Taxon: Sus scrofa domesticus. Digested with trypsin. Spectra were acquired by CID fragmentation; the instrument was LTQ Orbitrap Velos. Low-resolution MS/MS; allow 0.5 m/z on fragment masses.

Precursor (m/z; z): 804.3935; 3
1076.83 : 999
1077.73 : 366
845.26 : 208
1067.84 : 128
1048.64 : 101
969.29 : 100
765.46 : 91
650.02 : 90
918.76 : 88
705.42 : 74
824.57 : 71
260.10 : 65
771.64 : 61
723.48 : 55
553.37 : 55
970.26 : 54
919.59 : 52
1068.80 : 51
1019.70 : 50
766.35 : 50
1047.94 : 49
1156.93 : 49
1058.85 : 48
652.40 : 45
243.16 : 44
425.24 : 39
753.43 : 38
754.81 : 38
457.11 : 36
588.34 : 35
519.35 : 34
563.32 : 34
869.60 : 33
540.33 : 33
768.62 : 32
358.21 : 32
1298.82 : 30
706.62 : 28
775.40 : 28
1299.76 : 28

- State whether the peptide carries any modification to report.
  Yes, it carries carbamidomethylation on C2.

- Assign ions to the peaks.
  y3 +YSR 425.24; y4 +K 553.37; y5 +V 652.40; y6 +T 753.43; y7 +A 824.57; y9²⁺ +NV 519.35; y12 +SSS 1298.82; y12²⁺ 650.02; y15²⁺ +VYQ 845.26; y16²⁺ +F 918.76; y17²⁺ +T 969.29; y19²⁺ +GT 1047.94; y20²⁺ +G 1076.83; y21²⁺ +C[Carbamidomethyl] 1156.93; y21³⁺ 771.64; b2 +VC[Carbamidomethyl] 260.10; b7 723.48; y20-H2O²⁺ 1067.84; y21-H2O³⁺ 765.46; y12+i 1299.76

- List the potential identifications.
  VC[Carbamidomethyl]GGTTFVYQSSSNVATVKYSR
Reliability: firm
Could also be: none

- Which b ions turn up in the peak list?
  b2 and b7.

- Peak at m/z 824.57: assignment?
  m/z 824.57 is due to y7, that is, the last 7 residues (ATVKYSR), charge 1+.